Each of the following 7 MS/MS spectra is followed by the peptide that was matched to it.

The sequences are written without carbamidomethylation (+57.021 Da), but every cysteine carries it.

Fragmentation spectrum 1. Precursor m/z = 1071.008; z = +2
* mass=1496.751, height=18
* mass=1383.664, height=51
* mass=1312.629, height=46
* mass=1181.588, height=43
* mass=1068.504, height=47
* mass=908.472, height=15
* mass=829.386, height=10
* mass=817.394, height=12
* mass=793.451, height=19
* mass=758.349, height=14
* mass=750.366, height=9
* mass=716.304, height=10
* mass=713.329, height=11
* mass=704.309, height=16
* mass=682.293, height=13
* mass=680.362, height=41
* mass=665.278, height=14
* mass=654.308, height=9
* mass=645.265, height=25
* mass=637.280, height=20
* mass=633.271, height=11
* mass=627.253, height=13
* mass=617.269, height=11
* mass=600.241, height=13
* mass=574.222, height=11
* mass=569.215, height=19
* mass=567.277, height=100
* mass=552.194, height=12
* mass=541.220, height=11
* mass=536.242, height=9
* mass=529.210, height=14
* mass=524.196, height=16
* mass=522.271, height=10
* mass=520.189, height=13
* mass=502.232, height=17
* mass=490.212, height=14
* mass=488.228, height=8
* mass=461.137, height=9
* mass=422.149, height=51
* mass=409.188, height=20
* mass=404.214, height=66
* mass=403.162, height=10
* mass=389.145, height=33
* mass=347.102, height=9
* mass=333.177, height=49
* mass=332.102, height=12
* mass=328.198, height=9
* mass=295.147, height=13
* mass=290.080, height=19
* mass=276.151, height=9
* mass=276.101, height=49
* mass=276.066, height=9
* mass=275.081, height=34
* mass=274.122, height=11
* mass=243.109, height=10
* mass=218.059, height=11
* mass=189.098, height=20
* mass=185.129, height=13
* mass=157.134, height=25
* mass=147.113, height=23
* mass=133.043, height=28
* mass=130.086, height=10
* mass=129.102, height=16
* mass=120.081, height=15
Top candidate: ALGGGCELAMLCDIIYAGEK
Confidence in the match: 99%
Runners-up: none
Annotation: {"y1-H2O": 129.102, "y1-NH3": 130.086, "immonium C(cam)": 133.043, "y1": 147.113, "a2": 157.134, "b2": 185.129, "internal-GC": 218.059, "internal-LC": 274.122, "internal-GGC": 275.081, "internal-CD": 276.066, "internal-CE": 290.080, "internal-GGGC": 332.102, "y3": 333.177, "internal-GCE": 347.102, "internal-LCD": 389.145, "internal-CEL": 403.162, "y4": 404.214, "internal-LCDI": 502.232, "internal-MLCD": 520.189, "y5": 567.277, "a7": 617.269, "b7-H2O": 627.253, "b7": 645.265, "y6": 680.362, "b8": 758.349, "y7": 793.451, "b9": 829.386, "y8": 908.472, "y9": 1068.504, "y10": 1181.588, "y11": 1312.629, "y12": 1383.664, "y13": 1496.751}

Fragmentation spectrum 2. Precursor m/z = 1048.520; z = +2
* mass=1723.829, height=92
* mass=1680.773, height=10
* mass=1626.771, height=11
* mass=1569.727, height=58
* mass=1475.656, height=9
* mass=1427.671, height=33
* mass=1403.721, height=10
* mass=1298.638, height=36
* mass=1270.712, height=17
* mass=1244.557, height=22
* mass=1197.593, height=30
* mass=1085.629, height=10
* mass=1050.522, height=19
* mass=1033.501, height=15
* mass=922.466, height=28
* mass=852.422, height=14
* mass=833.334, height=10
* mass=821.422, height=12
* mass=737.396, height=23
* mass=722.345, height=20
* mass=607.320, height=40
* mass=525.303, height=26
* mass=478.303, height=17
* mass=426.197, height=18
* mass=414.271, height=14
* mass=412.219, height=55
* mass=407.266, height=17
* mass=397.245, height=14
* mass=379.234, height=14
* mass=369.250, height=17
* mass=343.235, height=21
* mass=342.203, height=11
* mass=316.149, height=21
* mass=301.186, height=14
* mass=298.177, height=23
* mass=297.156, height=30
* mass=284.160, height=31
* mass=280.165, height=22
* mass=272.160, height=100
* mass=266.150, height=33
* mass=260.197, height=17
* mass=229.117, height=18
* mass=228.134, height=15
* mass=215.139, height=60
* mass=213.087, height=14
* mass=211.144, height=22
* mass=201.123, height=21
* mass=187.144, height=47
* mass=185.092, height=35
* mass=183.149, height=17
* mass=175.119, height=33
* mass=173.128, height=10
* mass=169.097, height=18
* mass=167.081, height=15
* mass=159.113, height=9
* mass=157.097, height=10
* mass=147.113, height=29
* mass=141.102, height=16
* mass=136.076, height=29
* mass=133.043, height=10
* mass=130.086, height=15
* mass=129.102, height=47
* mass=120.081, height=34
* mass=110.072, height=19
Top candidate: IPSVQPDINYDDCVAFLK at M+2
Confidence in the match: 99%
Runners-up: none
Annotation: {"immonium F": 120.081, "y1-H2O": 129.102, "y1-NH3": 130.086, "immonium C(cam)": 133.043, "immonium Y": 136.076, "y1": 147.113, "a2": 183.149, "b2": 211.144, "y2": 260.197, "internal-PSV-H2O": 266.150, "b3-H2O": 280.165, "internal-PSV": 284.160, "b3": 298.177, "a4": 369.250, "b4-H2O": 379.234, "b4": 397.245, "y3": 407.266, "internal-PSVQ": 412.219, "y4": 478.303, "b5": 525.303, "y7": 852.422, "y10": 1244.557, "y13": 1569.727, "y14-NH3": 1680.773}

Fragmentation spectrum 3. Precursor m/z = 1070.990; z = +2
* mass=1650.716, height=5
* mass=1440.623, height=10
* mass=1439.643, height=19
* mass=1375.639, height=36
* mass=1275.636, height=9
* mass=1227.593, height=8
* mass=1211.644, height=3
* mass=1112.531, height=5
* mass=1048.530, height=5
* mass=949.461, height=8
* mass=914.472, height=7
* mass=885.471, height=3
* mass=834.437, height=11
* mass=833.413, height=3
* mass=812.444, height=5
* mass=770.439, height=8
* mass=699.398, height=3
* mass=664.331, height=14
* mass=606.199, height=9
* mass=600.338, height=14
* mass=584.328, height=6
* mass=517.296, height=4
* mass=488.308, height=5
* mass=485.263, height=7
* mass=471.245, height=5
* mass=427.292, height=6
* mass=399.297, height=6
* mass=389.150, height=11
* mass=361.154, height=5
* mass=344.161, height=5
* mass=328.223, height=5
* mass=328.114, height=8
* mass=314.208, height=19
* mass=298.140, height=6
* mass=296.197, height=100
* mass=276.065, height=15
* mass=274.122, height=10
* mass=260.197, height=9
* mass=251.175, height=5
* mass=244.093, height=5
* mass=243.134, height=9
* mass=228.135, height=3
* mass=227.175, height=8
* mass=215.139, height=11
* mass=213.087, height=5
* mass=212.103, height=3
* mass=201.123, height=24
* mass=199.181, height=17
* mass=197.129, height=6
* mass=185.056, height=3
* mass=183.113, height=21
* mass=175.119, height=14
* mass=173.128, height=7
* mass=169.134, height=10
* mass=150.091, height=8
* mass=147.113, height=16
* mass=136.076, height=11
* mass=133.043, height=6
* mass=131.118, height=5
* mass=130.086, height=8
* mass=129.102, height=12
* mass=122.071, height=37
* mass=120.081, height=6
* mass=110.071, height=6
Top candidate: VTIICDPN[Deamidated]DYDAVM[Oxidation]QELK
Confidence in the match: 98%
Runners-up: none
Annotation: {"y1-H2O": 129.102, "y1-NH3": 130.086, "immonium C(cam)": 133.043, "immonium Y": 136.076, "y1": 147.113, "a2": 173.128, "b2-H2O": 183.113, "internal-TI-H2O": 197.129, "internal-II-CO": 199.181, "b2": 201.123, "internal-DP": 213.087, "internal-TI": 215.139, "internal-II": 227.175, "internal-EL": 243.134, "y2": 260.197, "internal-IC": 274.122, "internal-CD": 276.065, "b3-H2O": 296.197, "b3": 314.208, "internal-DPN[Deamidated]": 328.114, "internal-TII": 328.223, "internal-ICD": 389.150, "a4": 399.297, "b4": 427.292, "y4": 517.296, "y5-CH4SO": 600.338, "internal-PN[Deamidated]DYD": 606.199, "y5": 664.331, "y6-CH4SO": 699.398, "y7-CH4SO": 770.439, "y7": 834.437, "y8-CH4SO": 885.471, "y8": 949.461, "y9-CH4SO": 1048.530, "y9": 1112.531, "y12-CH4SO": 1375.639, "y12": 1439.643, "y12+i": 1440.623, "y14-CH4SO": 1650.716}

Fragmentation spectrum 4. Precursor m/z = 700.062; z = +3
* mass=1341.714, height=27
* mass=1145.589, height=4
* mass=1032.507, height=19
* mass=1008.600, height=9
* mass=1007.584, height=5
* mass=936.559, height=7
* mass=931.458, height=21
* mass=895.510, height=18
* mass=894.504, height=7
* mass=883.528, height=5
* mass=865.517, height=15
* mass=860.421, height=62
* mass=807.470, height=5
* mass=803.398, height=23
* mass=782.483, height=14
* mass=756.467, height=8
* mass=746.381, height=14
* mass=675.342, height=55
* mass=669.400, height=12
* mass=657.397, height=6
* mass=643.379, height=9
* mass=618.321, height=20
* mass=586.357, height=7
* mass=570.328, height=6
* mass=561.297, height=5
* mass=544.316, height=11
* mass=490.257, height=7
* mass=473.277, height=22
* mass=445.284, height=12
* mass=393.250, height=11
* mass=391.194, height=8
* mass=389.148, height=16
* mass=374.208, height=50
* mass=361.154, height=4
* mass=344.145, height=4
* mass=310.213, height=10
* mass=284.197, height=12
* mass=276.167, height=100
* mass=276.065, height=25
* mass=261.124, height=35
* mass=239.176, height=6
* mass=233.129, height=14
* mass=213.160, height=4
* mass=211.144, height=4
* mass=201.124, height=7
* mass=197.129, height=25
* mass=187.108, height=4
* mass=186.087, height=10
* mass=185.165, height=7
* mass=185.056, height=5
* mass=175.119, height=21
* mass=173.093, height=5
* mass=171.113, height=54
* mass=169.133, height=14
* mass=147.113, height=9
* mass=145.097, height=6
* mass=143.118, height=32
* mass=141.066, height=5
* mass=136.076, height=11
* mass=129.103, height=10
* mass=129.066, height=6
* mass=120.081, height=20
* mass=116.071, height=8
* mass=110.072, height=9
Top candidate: AVLPYLVPVLTAGGAGGAVDTR at M+1
Confidence in the match: 99%
Runners-up: none
Annotation: {"internal-AG": 129.066, "immonium Y": 136.076, "a2": 143.118, "internal-TA-CO": 145.097, "internal-VP-CO": 169.133, "b2": 171.113, "internal-TA": 173.093, "y1": 175.119, "internal-VL-CO": 185.165, "internal-AGG": 186.087, "internal-VP": 197.129, "internal-LP": 211.144, "internal-VL": 213.160, "internal-PY-CO": 233.129, "internal-PY": 261.124, "y2": 276.167, "b3": 284.197, "internal-VLP": 310.213, "internal-LPY": 374.208, "y3": 391.194, "internal-VLPY": 473.277, "y4": 490.257, "b5": 544.316, "y5": 561.297, "internal-PYLVP": 570.328, "y6": 618.321, "b6": 657.397, "internal-PYLVPV": 669.400, "y7": 675.342, "y8": 746.381, "b7": 756.467, "y9": 803.398, "y10": 860.421, "y11": 931.458, "y12": 1032.507, "y13": 1145.589, "y15": 1341.714}

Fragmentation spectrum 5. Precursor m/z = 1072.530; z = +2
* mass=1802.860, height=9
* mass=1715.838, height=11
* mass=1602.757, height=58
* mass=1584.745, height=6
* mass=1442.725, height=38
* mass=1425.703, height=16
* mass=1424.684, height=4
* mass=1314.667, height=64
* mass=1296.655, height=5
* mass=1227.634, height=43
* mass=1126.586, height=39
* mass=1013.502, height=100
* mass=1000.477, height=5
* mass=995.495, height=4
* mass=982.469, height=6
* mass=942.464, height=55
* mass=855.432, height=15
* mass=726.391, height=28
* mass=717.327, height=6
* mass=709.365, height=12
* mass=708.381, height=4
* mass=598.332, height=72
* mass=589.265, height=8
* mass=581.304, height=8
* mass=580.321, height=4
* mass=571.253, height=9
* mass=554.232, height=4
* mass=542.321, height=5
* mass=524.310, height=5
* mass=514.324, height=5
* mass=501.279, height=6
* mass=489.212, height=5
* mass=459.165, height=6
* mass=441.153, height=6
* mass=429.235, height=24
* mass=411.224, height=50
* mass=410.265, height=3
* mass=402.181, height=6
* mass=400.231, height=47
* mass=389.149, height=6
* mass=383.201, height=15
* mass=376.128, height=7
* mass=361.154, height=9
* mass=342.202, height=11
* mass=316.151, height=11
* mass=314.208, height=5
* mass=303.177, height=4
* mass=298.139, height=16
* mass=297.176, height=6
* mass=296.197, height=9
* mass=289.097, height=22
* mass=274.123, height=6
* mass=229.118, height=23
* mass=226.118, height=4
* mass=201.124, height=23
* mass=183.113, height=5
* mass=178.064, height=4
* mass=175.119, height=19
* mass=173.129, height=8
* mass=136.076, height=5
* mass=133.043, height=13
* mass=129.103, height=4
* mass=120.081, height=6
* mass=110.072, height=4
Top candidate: IDISLCQSTIASEQPTPQR
Confidence in the match: 90%
Runners-up: none
Annotation: {"immonium C(cam)": 133.043, "y1": 175.119, "a2": 201.124, "internal-QP": 226.118, "b2": 229.118, "internal-LC": 274.123, "internal-CQ": 289.097, "internal-DIS-H2O": 298.139, "y2": 303.177, "a3": 314.208, "internal-DIS": 316.151, "b3": 342.202, "internal-SLC": 361.154, "internal-CQS": 376.128, "y3-NH3": 383.201, "y3": 400.231, "internal-LCQ": 402.181, "b4-H2O": 411.224, "b4": 429.235, "internal-SLCQ": 489.212, "y4": 501.279, "a5": 514.324, "b5-H2O": 524.310, "b5": 542.321, "y5-H2O": 580.321, "y5-NH3": 581.304, "y5": 598.332, "y6-H2O": 708.381, "y6-NH3": 709.365, "y6": 726.391, "y7": 855.432, "y8": 942.464, "y9-H2O": 995.495, "b9-H2O": 1000.477, "y9": 1013.502, "y10": 1126.586, "y11": 1227.634, "y12-H2O": 1296.655, "y12": 1314.667, "y13-NH3": 1425.703, "y13": 1442.725, "y14-H2O": 1584.745, "y14": 1602.757, "y15": 1715.838, "y16": 1802.860}

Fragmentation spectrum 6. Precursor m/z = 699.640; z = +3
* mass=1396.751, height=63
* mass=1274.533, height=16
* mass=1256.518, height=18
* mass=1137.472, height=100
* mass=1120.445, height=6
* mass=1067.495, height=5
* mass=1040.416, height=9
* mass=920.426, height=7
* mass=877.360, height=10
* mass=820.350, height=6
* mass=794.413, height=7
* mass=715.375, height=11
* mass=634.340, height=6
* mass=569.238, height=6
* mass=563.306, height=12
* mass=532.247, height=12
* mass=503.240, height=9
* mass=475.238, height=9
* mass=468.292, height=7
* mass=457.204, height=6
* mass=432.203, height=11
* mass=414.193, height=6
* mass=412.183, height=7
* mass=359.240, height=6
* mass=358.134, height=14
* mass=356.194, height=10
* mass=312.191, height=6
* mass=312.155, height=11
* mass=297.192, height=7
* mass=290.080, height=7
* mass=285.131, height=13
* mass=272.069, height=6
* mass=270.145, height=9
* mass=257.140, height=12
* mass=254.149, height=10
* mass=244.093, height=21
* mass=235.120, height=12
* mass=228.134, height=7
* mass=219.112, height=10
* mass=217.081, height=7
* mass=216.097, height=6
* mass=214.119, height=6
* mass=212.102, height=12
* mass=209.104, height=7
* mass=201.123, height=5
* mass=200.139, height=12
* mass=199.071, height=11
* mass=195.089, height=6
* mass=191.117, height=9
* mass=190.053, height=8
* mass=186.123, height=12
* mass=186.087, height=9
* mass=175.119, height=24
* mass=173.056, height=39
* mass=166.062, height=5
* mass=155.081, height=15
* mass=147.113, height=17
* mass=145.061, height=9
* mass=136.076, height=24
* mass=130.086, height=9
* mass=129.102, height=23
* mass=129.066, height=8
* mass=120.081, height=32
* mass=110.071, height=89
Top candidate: DGANVAFFHPYCNAGGGGER at M+1
Confidence in the match: 99%
Runners-up: none
Annotation: {"immonium H": 110.071, "immonium F": 120.081, "internal-GA": 129.066, "immonium Y": 136.076, "a2": 145.061, "b2": 173.056, "y1": 175.119, "internal-AN": 186.087, "internal-NV-CO": 186.123, "internal-AF-CO": 191.117, "internal-NV": 214.119, "a3": 216.097, "internal-AF": 219.112, "internal-HP": 235.120, "b3": 244.093, "internal-FH-CO": 257.140, "internal-FH": 285.131, "internal-ANVA": 356.194, "b4": 358.134, "internal-FFH": 432.203, "b5": 457.204, "internal-AFFH": 503.240, "y6": 532.247, "y11²⁺": 569.238, "y15²⁺": 820.350, "y9": 877.360, "y10": 1040.416, "y11-NH3": 1120.445, "y11": 1137.472, "y12-H2O": 1256.518, "y12": 1274.533}

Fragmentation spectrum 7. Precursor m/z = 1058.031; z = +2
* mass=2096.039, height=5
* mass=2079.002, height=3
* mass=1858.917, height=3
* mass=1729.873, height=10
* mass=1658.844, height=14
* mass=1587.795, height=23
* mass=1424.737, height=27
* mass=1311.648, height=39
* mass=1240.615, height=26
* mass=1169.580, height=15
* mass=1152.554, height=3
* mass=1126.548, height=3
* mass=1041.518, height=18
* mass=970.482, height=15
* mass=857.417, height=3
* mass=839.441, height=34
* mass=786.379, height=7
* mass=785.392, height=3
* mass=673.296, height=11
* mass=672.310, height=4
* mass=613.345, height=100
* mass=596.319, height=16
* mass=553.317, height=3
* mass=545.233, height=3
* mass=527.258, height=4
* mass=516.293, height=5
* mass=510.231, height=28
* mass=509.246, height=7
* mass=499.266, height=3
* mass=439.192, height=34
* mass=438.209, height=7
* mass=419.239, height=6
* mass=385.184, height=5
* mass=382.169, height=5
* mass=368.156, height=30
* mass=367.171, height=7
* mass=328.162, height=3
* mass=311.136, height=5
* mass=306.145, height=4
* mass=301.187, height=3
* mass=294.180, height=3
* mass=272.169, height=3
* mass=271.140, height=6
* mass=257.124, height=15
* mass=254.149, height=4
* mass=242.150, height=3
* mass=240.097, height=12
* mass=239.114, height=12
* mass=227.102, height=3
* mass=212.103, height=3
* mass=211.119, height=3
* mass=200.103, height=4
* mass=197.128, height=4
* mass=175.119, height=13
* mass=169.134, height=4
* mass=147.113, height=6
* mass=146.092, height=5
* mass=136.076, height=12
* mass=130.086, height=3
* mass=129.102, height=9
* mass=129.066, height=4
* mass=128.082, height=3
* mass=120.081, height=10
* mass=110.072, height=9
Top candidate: QQQAAYLAAQAMPEPPPFR at M+1
Confidence in the match: 99%
Runners-up: none
Annotation: {"immonium F": 120.081, "immonium Y": 136.076, "y1": 175.119, "internal-QA": 200.103, "internal-PE": 227.102, "b2-H2O": 239.114, "b2-NH3": 240.097, "b2": 257.124, "internal-QAA": 271.140, "internal-AAY": 306.145, "internal-QQA": 328.162, "b3-H2O": 367.171, "b3-NH3": 368.156, "b3": 385.184, "y3": 419.239, "b4-H2O": 438.209, "b4-NH3": 439.192, "y4-NH3": 499.266, "b5-H2O": 509.246, "b5-NH3": 510.231, "y4": 516.293, "b5": 527.258, "y5-NH3": 596.319, "y5": 613.345, "b6-H2O": 672.310, "b6-NH3": 673.296, "b7-H2O": 785.392, "b7-NH3": 786.379, "y7": 839.441, "b8-NH3": 857.417, "y8": 970.482, "y9": 1041.518, "y10-NH3": 1152.554, "y10": 1169.580, "y11": 1240.615, "y12": 1311.648, "y13": 1424.737, "y14": 1587.795, "y15": 1658.844, "y16": 1729.873}

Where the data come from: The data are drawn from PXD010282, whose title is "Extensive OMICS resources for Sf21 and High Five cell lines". Species in the dataset: Spodoptera frugiperda and Trichoplusia ni. Proteolysis was carried out with trypsin. Note that fragments of known charge are reported as if singly charged.